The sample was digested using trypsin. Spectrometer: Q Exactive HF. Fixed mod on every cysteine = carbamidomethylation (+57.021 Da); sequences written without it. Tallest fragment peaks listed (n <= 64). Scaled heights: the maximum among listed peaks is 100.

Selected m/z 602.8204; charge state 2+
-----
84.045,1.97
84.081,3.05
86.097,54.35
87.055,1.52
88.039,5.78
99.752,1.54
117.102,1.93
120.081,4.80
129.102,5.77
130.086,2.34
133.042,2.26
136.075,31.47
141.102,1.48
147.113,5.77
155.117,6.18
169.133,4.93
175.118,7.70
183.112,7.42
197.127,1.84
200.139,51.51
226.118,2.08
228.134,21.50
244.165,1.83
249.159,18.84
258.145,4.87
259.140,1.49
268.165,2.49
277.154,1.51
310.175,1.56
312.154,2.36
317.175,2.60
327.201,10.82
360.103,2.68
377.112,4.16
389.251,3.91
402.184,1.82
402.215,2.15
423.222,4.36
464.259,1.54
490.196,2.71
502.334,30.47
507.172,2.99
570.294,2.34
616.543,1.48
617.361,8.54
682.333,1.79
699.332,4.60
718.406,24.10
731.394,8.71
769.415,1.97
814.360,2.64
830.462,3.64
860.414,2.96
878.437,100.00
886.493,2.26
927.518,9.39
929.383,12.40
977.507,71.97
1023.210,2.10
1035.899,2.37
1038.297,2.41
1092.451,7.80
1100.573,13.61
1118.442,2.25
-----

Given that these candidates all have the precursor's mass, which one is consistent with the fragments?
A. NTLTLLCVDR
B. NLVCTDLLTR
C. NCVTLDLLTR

B, namely NLVCTDLLTR. Matching b and y ions: 1 for A, 9 for B and 4 for C.

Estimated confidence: 99%
Fragment annotation: imm(L/I) = 86.10, a1 = 87.06, imm(D) = 88.04, imm(C(cam)) = 133.04, y1 = 175.12, a2 = 200.14, b2 = 228.13, y2-NH3 = 259.14, b3-NH3 = 310.18, b3 = 327.20, int(CTD) = 377.11, y3 = 389.25, int(CTDL) = 490.20, y4 = 502.33, y5 = 617.36, y6 = 718.41, y7 = 878.44, y8 = 977.51
Likely interfering peptide: IYDDEFFEK (2+, m/z 603.27): y1 = 147.11, b2 = 277.15, y3 = 423.22, y4 = 570.29, y5 = 699.33, y6 = 814.36, y7 = 929.38, y8 = 1092.45